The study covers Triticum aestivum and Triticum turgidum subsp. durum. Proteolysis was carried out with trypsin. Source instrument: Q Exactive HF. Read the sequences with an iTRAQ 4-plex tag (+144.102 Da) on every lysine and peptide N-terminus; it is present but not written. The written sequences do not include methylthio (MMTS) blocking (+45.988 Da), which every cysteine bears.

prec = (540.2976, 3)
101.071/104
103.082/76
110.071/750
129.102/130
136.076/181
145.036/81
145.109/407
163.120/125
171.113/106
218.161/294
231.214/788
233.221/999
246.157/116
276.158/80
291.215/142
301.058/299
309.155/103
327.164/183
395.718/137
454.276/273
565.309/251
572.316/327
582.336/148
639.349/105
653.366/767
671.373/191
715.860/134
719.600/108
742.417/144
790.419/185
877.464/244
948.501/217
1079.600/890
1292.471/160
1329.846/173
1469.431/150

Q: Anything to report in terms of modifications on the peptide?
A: No modifications to list.

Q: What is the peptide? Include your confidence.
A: TPTQVASHAQKY
Conf.: secure

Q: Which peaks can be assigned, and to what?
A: 101.071 Q immonium, 110.071 H immonium, 136.076 Y immonium, 145.109 whole tag, 171.113 internal VA, 218.161 a1, 246.157 b1, 309.155 internal PTQ-18, 327.164 internal PTQ, 395.718 y5(2+), 454.276 y2, 565.309 y3-17, 572.316 b4, 582.336 y3, 653.366 y4, 671.373 b5, 742.417 b6, 790.419 y5, 877.464 y6, 948.501 y7

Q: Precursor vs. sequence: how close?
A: That is an error of -0.5 ppm, since the calculated m/z is 540.2979.

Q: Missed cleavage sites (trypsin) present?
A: n = 1; after K11.